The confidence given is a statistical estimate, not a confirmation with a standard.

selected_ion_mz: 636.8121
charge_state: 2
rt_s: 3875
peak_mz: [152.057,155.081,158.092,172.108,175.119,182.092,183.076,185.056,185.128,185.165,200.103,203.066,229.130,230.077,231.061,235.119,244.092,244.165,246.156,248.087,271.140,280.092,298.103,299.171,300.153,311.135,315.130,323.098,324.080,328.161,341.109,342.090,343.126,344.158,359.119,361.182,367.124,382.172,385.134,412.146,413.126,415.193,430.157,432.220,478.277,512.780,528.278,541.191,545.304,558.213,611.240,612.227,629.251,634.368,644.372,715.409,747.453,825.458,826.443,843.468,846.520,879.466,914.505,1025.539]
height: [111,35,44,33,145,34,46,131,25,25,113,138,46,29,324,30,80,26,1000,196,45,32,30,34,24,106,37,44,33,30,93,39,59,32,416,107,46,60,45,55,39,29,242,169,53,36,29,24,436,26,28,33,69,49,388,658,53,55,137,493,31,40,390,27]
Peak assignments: 175.119: y1 +R; 246.156: y2 +A; 361.182: y3 +D; 432.220: y4 +A; 545.304: y5 +L; 644.372: y6 +V; 715.409: y7 +A; 843.468: y8 +Q; 914.505: y9 +A; 231.061: b2 +DD; 359.119: b3 +Q; 430.157: b4 +A; 558.213: b5 +Q; 629.251: b6 +A; 158.092: y1-NH3; 229.130: y2-NH3; 344.158: y3-NH3; 415.193: y4-NH3; 528.278: y5-NH3; 825.458: y8-H2O; 826.443: y8-NH3; 1025.539: y10-NH3; 512.780: y10-H2O²⁺; 341.109: b3-H2O; 342.090: b3-NH3; 412.146: b4-H2O; 413.126: b4-NH3; 541.191: b5-NH3; 611.240: b6-H2O; 612.227: b6-NH3; 203.066: a2; 172.108: internal QA-CO; 200.103: internal QA; 244.092: internal DQ; 271.140: internal AQA; 299.171: internal QAV; 300.153: internal LAD; 315.130: internal DQA; 328.161: internal QAQ
Ranked matches:
#1 DDQAQAVLADAR, probability 0.99
PTMs: none
Chemical formula: C51H85N17O21
Share of listed intensity explained: 82%
Cleavages seen: 10 of 11
Protein's organism: Ruegeria pomeroyi
Residues whose order the peaks leave open: none
Apparently also in the isolation window: LATAAVIGVPHPK/2 at m/z 637.38, with 185.128: b2; 244.165: y2; 478.277: y4; 634.368: y6; 747.453: y7; 846.520: y8

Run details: The study's record names Alteromonas macleodii and Ruegeria pomeroyi DSS-3. Sample conditions: strain: DSS-3; material: cells; medium: glucose + acetate. Peptides were produced with trypsin as the protease. Run on Orbitrap Fusion.